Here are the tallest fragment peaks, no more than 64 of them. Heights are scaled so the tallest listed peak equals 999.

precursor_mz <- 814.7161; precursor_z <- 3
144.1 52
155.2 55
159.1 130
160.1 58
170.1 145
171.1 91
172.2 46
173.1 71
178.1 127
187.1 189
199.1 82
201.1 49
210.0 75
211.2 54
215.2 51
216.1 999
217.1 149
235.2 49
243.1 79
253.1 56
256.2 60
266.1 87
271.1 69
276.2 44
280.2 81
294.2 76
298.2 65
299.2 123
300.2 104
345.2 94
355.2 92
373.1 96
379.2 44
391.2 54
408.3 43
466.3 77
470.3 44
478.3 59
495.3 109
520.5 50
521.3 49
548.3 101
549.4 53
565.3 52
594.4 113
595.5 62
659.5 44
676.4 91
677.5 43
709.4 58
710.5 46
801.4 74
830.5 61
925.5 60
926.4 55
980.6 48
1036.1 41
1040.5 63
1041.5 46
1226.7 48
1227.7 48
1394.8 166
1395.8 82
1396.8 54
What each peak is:
| m/z | ion |
|---|---|
| 159.1 | Imm-W |
| 187.1 | b2++ |
| 216.1 | a1+ |
| 276.2 | y2-H2O+ |
| 294.2 | y2+ |
| 345.2 | a2+ |
| 355.2 | b2-H2O+ or y6++ |
| 373.1 | b2+ |
| 408.3 | y3+ |
| 470.3 | b3+ |
| 478.3 | y4-NH3+ |
| 495.3 | y4+ |
| 565.3 | b4-H2O+ |
| 594.4 | y5+ |
| 709.4 | y6+ |
| 830.5 | y14++ |
| 925.5 | y8+ |
| 1040.5 | y9+ |
| 1041.5 | y9+ M+1 |
| 1226.7 | y10+ |
| 1394.8 | y12+ |
| 1395.8 | y12+ M+1 |
Peptide call: (+57.02)-WEPLSIHQPAWDSEDVSNFK, 30%; else WEPLSIH(+57.02)QPAWDSEDVSNFK, 30%; else WE(+57.02)PLSIHQPAWDSEDVSNFK, 10%

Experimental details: The peptides result from digestion with trypsin. MS/MS fragmentation: HCD. Fragment m/z values are accurate only to about 0.5.